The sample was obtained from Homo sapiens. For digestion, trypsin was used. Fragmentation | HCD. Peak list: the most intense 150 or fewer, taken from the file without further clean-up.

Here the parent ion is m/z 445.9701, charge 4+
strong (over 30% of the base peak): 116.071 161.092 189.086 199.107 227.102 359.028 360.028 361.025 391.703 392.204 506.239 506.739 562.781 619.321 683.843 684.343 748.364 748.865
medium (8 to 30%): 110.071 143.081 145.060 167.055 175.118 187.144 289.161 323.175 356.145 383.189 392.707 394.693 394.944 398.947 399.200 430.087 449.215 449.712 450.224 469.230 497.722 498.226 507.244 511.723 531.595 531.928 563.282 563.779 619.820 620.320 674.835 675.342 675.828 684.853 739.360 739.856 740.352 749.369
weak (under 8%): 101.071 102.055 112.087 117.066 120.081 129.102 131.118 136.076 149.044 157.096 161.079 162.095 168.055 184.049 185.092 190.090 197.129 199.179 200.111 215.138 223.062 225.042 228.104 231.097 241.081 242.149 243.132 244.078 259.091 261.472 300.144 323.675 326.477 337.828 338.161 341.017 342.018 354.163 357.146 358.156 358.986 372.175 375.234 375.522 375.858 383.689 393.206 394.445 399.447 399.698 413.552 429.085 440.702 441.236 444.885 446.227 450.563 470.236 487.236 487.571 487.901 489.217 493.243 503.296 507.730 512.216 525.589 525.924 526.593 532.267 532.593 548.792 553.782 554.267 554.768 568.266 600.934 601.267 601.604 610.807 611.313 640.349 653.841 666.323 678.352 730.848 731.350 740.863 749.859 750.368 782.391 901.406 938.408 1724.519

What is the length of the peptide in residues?
Number of residues: 15.

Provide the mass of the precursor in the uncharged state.
By the relation M = (m/z − 1.00728) × 4, M is 1779.851 Da.

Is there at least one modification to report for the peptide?
No, there is none to report.

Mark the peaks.
161.092 -> a(2); 391.703 -> y(6) 2+; 506.239 -> y(8) 2+; 683.843 -> y(11) 2+; 562.781 -> y(9) 2+; 748.364 -> y(12) 2+; 199.107 -> internal PE-CO; 227.102 -> internal PE; 392.204 -> y(6) 2+ M+1; 506.739 -> y(8) 2+ M+1; 684.343 -> y(11) 2+ M+1; 748.865 -> y(12) 2+ M+1; 189.086 -> b(2); 619.321 -> y(10) 2+; 356.145 -> internal PEE; 449.215 -> y(7) 2+; 398.947 -> y(13) 4+; 399.200 -> y(13) 4+ M+1; 563.282 -> y(9) 2+ M+1; 619.820 -> y(10) 2+ M+1; 289.161 -> y(2); 469.230 -> internal PEEL; 497.722 -> y(8)-NH3 2+; 507.244 -> y(8) 2+ M+2; 675.342 -> y(11)-H2O 2+ M+1; 175.118 -> y(1); 749.369 -> y(12) 2+ M+2; 531.928 -> y(13) 3+ M+1; 392.707 -> y(6) 2+ M+2; 740.352 -> y(12)-NH3 2+ M+1; 739.856 -> y(12)-NH3 2+; 674.835 -> y(11)-H2O 2+; 563.779 -> y(9) 2+ M+2; 739.360 -> y(12)-H2O 2+; 531.595 -> y(13) 3+; 498.226 -> y(8)-NH3 2+ M+1; 110.071 -> immonium H; 620.320 -> y(10) 2+ M+2; 323.175 -> y(5) 2+; 383.189 -> y(6)-NH3 2+; 399.447 -> y(13) 4+ M+2; 554.267 -> y(9)-NH3 2+; 261.472 -> y(6) 3+; 215.138 -> internal EL-CO; 157.096 -> internal SP-CO; 532.267 -> y(13) 3+ M+2; 259.091 -> internal EE; 372.175 -> internal EEL; 610.807 -> y(10)-NH3 2+; 554.768 -> y(9)-NH3 2+ M+1; 470.236 -> internal PEEL M+1; 112.087 -> immonium R-NH3; 357.146 -> internal PEE M+1; 102.055 -> immonium E; 190.090 -> b(2) M+1; 228.104 -> internal PE M+1; 200.111 -> internal PE-CO M+1; 375.522 -> y(9) 3+; 231.097 -> internal EE-CO; 323.675 -> y(5) 2+ M+1; 185.092 -> internal SP; 337.828 -> y(8) 3+; 440.702 -> y(7)-NH3 2+; 354.163 -> internal EEL-H2O; 241.081 -> internal EE-H2O; 399.698 -> y(13) 4+ M+3; 393.206 -> y(6) 2+ M+3; 162.095 -> a(2) M+1; 375.858 -> y(9) 3+ M+1; 338.161 -> y(8) 3+ M+1; 243.132 -> internal EL; 383.689 -> y(6)-NH3 2+ M+1; 611.313 -> y(10)-NH3 2+ M+1

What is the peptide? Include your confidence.
TSPEELLNDHARENR
Reliability: high
Could also be: none close